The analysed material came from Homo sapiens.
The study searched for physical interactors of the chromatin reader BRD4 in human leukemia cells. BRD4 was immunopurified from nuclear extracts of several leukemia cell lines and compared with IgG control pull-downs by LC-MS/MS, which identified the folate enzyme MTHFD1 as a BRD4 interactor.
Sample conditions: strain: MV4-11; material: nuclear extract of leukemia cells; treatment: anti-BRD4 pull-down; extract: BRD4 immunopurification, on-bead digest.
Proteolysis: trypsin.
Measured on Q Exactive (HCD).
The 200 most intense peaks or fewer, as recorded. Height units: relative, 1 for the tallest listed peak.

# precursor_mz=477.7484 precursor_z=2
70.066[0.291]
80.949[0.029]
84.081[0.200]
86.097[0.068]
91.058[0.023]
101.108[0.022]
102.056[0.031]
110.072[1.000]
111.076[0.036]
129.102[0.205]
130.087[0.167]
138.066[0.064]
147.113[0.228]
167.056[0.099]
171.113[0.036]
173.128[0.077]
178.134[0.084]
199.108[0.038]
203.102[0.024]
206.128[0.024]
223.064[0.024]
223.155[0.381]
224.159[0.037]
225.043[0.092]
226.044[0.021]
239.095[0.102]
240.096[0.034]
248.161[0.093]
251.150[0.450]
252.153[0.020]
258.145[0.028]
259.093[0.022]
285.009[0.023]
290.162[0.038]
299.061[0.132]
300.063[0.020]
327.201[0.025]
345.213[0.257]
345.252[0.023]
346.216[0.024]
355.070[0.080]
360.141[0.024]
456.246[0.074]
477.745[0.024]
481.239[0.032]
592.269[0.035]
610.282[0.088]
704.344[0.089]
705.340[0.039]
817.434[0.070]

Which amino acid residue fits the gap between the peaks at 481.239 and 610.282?
The observed gap, 129.043, agrees with the residue mass of glutamate (E), 129.043.

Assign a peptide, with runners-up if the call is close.
HLTEEPTK
Certainty: 99%
Not ruled out: n/a

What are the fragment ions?
147.113 is y1, 248.161 is y2, 345.213 is y3, 704.344 is y6, 817.434 is y7, 251.150 is b2, 481.239 is b4, 610.282 is b5, 129.102 is y1-H2O, 130.087 is y1-NH3, 327.201 is y3-H2O, 456.246 is y4-H2O, 592.269 is b5-H2O, 223.155 is a2, 477.745 is p^2, 171.113 is int PT-CO, 199.108 is int PT, 259.093 is int EE, 360.141 is int TEE, 70.066 is immonium P, 84.081 is immonium K-NH3, 86.097 is immonium L/I, 101.108 is immonium K, 102.056 is immonium E, 110.072 is immonium H, 111.076 is immonium H 13C, 224.159 is a2 13C, 252.153 is b2 13C, 346.216 is y3 13C

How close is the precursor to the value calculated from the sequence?
Theory gives m/z 477.7482; the error is then +0.5 ppm.

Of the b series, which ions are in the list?
b2, b4 and b5.

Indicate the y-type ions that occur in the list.
y1, y2, y3, y6 and y7.